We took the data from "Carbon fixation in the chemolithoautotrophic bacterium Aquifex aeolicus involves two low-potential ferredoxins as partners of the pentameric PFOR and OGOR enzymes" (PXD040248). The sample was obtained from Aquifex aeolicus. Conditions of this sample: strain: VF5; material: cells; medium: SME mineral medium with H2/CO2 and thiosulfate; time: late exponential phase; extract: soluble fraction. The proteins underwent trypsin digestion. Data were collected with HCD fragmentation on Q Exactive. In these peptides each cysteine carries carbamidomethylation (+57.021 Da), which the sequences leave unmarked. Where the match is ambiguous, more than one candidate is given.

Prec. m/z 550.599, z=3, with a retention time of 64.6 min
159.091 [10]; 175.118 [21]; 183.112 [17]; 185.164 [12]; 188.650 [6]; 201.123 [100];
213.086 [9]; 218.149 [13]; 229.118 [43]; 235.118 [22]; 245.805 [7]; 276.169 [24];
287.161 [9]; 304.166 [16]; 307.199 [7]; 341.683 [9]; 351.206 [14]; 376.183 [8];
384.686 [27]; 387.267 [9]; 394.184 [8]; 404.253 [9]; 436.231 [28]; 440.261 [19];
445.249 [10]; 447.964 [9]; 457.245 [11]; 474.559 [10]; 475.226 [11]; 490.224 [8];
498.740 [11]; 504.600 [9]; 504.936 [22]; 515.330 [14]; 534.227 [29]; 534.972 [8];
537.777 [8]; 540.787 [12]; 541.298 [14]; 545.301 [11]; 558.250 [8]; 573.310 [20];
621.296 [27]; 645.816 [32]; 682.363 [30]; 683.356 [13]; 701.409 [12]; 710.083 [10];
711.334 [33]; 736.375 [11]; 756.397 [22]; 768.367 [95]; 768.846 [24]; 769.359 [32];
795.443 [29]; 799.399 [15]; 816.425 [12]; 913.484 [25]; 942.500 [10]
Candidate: LDMSEFKEEHSVAK (99%)
Modifications: none | Calculated mass: 1648.7767 Da | Bond coverage: 7 of 13 | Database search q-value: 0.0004 | Protein: Chaperone protein ClpB (clpB, O67588) | Protein positions: 753-766 | Taxon: Aquifex aeolicus | Measured neutral mass: 1648.775 Da | Residues the ladder does not order: S4-E5, F6-K7, E8-H10, S11-V12, A13-K14
Ions assigned:
201.123	a2
218.149	y2
229.118	b2
404.253	y4
474.559	y12+++
537.777	y9++
645.816	y11++
711.334	y12++
768.846	y13++
799.399	y7